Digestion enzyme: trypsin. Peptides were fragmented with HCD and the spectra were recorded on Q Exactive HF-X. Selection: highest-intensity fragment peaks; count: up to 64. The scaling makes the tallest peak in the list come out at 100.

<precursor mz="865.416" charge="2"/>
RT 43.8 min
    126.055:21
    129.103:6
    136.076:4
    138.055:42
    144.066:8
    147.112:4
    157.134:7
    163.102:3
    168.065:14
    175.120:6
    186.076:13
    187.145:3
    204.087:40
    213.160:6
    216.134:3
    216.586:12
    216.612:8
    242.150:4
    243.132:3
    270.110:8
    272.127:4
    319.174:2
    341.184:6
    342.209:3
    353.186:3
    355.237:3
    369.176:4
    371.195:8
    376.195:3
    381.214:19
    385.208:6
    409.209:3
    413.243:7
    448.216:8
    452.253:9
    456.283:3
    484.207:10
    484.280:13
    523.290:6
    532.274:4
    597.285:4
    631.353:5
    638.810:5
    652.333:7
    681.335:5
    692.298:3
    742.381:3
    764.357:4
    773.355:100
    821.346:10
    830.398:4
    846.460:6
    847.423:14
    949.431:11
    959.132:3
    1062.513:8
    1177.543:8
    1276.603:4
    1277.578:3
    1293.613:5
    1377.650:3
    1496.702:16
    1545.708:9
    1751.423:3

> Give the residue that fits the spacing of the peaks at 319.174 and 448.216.
Peak-to-peak difference 129.042; matches glutamate (E), residue mass 129.043.

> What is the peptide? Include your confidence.
AIPGDVDIKEEDESGR, 0.99

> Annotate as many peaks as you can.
{"a2": 157.134, "y1": 175.120, "PGD internal": 270.110, "GDV internal": 272.127, "y3": 319.174, "PGDV internal": 369.176, "y4": 448.216, "VDIK internal": 456.283, "PGDVD internal": 484.207, "y11 2+": 638.810, "y6": 692.298, "y14-H2O 2+": 764.357, "y14 2+": 773.355, "y7": 821.346, "y8": 949.431, "y9": 1062.513, "y10": 1177.543, "y11": 1276.603, "y14": 1545.708}

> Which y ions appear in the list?
y1, y3, y4, y6, y7, y8, y9, y10, y11 and y14.

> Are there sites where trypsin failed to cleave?
Yes: after K9 (1 in all).

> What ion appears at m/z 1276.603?
m/z 1276.603 is identified as y11, representing the last 11 residues (VDIKEEDESGR), charge 1+.